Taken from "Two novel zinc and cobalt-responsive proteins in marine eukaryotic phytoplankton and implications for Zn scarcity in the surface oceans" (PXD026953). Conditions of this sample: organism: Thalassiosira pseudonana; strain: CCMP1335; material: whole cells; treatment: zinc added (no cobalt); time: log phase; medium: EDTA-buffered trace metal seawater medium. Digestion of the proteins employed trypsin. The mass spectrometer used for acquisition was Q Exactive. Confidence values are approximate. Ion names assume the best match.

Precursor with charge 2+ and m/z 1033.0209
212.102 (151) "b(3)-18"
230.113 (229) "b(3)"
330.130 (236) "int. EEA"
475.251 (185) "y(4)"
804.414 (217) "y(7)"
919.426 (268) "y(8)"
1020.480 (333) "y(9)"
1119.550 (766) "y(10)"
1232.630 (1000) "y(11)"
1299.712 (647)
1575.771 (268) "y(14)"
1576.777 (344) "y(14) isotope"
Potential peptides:
* AGTLFDDIIVTDSLEEAQK, probability 90%
Elemental formula: C90H145N21O34 | Theoretical neutral mass: 2064.0263 Da | Share of listed intensity explained: 86% | Bond coverage: 8 of 18 | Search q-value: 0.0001 | Source protein: Calreticulin-like protein (THAPSDRAFT_34810, B8C4G1)